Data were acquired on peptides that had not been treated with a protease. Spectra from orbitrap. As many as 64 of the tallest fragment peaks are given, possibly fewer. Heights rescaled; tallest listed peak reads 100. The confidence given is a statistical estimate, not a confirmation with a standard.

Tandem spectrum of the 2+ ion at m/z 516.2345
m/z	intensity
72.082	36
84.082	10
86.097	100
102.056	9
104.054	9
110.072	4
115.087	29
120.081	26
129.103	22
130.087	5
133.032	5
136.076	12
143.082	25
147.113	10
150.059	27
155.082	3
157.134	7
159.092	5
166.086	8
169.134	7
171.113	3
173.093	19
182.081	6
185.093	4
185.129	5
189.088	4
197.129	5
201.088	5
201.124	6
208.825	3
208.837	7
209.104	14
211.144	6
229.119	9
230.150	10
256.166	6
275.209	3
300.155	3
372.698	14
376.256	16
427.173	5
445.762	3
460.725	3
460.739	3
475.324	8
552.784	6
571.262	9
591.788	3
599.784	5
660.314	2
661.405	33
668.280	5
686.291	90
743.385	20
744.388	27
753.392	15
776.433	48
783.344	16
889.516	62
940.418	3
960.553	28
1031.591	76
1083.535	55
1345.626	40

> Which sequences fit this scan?
HATFNDPVM (99%)

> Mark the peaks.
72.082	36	immonium V
84.082	10	?
86.097	100	?
102.056	9	?
104.054	9	immonium M
110.072	4	immonium H
115.087	29	?
120.081	26	immonium F
129.103	22	?
130.087	5	?
133.032	5	?
136.076	12	?
143.082	25	?
147.113	10	?
150.059	27	y1+
155.082	3	?
157.134	7	?
159.092	5	?
166.086	8	?
169.134	7	?
171.113	3	?
173.093	19	?
182.081	6	?
185.093	4	?
185.129	5	?
189.088	4	?
197.129	5	?
201.088	5	?
201.124	6	?
208.825	3	?
208.837	7	?
209.104	14	b2+
211.144	6	?
229.119	9	?
230.150	10	?
256.166	6	?
275.209	3	?
300.155	3	?
372.698	14	?
376.256	16	?
427.173	5	?
445.762	3	?
460.725	3	?
460.739	3	?
475.324	8	?
552.784	6	?
571.262	9	b5+
591.788	3	?
599.784	5	?
660.314	2	?
661.405	33	?
668.280	5	b6-H2O+
686.291	90	b6+
743.385	20	?
744.388	27	?
753.392	15	?
776.433	48	?
783.344	16	b7+
889.516	62	?
940.418	3	?
960.553	28	?
1031.591	76	?
1083.535	55	?
1345.626	40	?
Probable second peptide in the scan: AALDWVTKK (2+), giving b2+ 143.08, y1+ 147.11, b3+ 256.17, y2+ 275.21, y3+ 376.26, y4+ 475.32, y5+ 661.41, y6+ 776.43, y7+ 889.52, y8+ 960.55